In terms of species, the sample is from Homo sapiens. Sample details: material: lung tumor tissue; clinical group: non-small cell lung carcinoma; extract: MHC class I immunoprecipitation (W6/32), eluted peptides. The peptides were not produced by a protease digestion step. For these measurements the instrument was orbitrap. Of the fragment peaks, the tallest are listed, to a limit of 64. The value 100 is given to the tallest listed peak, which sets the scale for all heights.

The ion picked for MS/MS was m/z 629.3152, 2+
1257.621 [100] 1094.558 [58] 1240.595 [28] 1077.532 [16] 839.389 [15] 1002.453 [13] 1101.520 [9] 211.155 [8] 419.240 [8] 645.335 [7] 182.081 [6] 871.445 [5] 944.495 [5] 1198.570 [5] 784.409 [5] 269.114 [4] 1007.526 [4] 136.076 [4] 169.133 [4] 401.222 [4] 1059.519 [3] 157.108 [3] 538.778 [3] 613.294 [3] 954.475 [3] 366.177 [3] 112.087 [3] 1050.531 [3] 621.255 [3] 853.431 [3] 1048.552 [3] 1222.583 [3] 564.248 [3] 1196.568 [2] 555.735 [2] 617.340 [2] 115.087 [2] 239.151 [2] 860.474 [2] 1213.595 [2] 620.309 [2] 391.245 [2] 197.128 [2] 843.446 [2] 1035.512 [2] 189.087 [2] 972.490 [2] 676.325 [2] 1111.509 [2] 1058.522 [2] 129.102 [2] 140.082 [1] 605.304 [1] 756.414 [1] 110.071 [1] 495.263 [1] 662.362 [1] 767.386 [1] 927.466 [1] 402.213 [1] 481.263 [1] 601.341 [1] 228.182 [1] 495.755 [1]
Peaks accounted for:
| m/z | ion |
|---|---|
| 112.087 | Imm-R-NH3 |
| 136.076 | Imm-Y |
| 182.081 | y1 |
| 228.182 | a2 |
| 239.151 | b2-NH3 |
| 269.114 | y2 |
| 391.245 | a3 |
| 401.222 | b6^2 |
| 402.213 | b3-NH3 |
| 419.240 | b3 |
| 495.263 | b8^2 |
| 538.778 | b9^2 |
| 613.294 | y5 |
| 617.340 | a5 |
| 620.309 | parent-H2O^2 |
| 645.335 | b5 |
| 784.409 | b6-NH3 |
| 839.389 | y7 |
| 871.445 | b7-NH3 |
| 972.490 | b8-NH3 |
| 1002.453 | y8 |
| 1059.519 | b9-NH3 |
| 1101.520 | y9 |
| 1257.621 | parent |
Peptide candidates:
1. RVYPERSTSY	firm, 99%
Modifications: none
Monoisotopic mass: 1256.6149 Da
Error: +0.7 ppm
Matched intensity: 52%
From protein: Serine/arginine-rich splicing factor 9 (SRSF9, Q13242)
Protein positions: 181-190
Species: Homo sapiens
Order not fixed by the main ion series: P4-E5, S7-T8